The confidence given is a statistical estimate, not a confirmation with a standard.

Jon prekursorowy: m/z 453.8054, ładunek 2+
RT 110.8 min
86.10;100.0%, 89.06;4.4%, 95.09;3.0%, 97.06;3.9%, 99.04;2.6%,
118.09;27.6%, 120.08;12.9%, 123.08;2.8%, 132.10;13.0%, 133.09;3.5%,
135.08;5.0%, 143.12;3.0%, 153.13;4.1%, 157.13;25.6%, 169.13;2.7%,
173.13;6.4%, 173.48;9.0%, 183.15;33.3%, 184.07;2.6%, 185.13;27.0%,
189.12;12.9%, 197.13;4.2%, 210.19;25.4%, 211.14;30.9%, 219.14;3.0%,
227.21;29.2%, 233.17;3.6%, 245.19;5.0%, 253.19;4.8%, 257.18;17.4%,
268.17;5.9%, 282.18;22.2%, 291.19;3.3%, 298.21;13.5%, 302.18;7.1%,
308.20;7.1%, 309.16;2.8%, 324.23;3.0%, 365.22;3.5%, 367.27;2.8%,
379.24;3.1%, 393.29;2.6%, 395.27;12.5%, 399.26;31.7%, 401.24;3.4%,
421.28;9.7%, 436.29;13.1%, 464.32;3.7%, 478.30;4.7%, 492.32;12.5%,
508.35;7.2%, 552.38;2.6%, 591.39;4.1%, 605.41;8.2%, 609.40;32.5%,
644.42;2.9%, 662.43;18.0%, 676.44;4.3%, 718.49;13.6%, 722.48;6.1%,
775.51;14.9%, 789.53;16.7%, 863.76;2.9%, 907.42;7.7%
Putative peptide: ALIPIPLAV
Probability: 0.75
Other possibilities: AIIIPPLGL (confidence 0.20)
Different peptides fit this precursor.
Peak assignments under the best match: 86.10: imm(L/I), 118.09: y1, 157.13: a2, 183.15: int. IP-CO, 185.13: b2, 189.12: y2, 211.14: int. IP, 282.18: int. PLA, 298.21: b3, 308.20: int. PIP, 324.23: int. LIP, 367.27: a4, 395.27: b4, 399.26: y4, 421.28: int. IPIP, 492.32: int. PIPLA, 508.35: b5, 605.41: b6, 609.40: y6, 718.49: b7, 722.48: y7, 789.53: b8

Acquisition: Species of origin: Homo sapiens. Sample details: run type: fraction series; strain: SK-N-MC expressing HLA-A*02:01; material: cells; health: Ewing sarcoma; treatment: untreated; extract: HLA class I peptides (bb7.2 immunoprecipitation); fraction: 4. These are peptides measured without any protease digest. Spectrometer: Orbitrap Fusion.